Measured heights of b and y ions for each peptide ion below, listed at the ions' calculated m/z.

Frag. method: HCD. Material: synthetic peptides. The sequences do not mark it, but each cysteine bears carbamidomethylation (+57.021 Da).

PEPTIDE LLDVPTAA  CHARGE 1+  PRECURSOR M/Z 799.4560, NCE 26
227.175 4 b2
262.140 3 y3
342.202 29 b3
359.193 100 y4
441.271 8 b4
458.261 4 y5
538.324 2 b5
639.371 1 b6
710.408 5 b7

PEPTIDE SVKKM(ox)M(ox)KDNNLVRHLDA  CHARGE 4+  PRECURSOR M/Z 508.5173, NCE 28
187.108 20 b2
205.082 40 y2
318.166 5 y3
432.234 20 y11+++
441.225 5 b11+++
490.749 35 b8++
526.286 20 y9++
571.968 65 b14+++
572.956 15 y14+++
583.799 5 y10++
604.792 25 b10++
609.662 40 b15+++
611.326 35 y5
615.654 100 y15+++
648.005 20 b16+++
648.677 25 y16+++
661.334 15 b11++
710.394 35 y6
788.919 10 b13++
857.448 15 b14++

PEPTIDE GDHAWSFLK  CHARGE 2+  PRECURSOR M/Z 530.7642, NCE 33
147.113 84 y1
173.056 3 b2
260.197 36 y2
310.115 70 b3
381.152 48 b4
401.169 2 b7++
407.265 14 y3
444.740 100 y7++
494.297 24 y4
502.253 11 y8++
567.231 18 b5
654.263 25 b6
680.377 50 y5
751.414 69 y6
801.331 33 b7
888.473 5 y7
914.416 13 b8

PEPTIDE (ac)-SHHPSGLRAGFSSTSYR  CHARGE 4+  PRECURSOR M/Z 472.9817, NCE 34
175.119 32 y1
202.587 7 b3++
213.111 3 y3++
263.635 3 y4++
267.109 100 b2
294.630 5 b5++
338.182 26 y2
348.177 4 b10+++
404.168 54 b3
425.214 91 y3
426.211 19 b12+++
457.733 3 b8++
495.920 16 y14+++
521.763 24 b10++
526.262 58 y4
541.606 2 y15+++
566.281 4 y10++
587.292 2 y16+++
595.297 31 b11++
613.294 32 y5
622.823 4 y11++
638.813 10 b12++
651.333 54 y12++
682.329 6 b13++
694.849 100 y13++
700.326 16 y6
743.376 41 y14++
811.905 2 y15++
904.416 3 y8
975.453 6 y9

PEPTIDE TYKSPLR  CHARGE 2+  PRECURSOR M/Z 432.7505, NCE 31
175.119 23 y1
265.118 7 b2
300.695 14 y5++
382.227 10 y6++
385.256 26 y3
393.213 1 b3
472.288 82 y4
480.245 3 b4
600.383 100 y5
763.446 7 y6

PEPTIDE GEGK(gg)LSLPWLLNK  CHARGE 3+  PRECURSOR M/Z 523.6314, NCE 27
147.113 2 y1
187.071 8 b2
261.156 6 y2
300.161 3 b5++
343.677 2 b6++
374.240 9 y3
385.732 100 y6++
400.219 3 b7++
442.274 3 y7++
486.231 3 b4
487.324 16 y4
599.315 7 b5
673.403 18 y5
686.347 19 b6
691.911 7 y11++
770.456 70 y6
799.431 25 b7
883.540 3 y7
896.484 1 b8
970.572 4 y8
1082.563 1 b9
1083.656 3 y9

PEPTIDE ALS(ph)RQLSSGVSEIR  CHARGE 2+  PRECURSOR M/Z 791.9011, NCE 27
175.119 31 y1
185.128 3 b2
288.203 100 y2
504.278 13 y4
508.228 10 b4
616.341 84 y11++
636.286 6 b5
660.367 13 y6
699.840 32 y12++
747.400 16 y7
749.371 18 b6
756.383 3 y13++
834.432 35 y8
836.403 6 b7
947.516 13 y9
1075.574 16 y10
1079.525 4 b10
1295.599 12 b12
1408.683 5 b13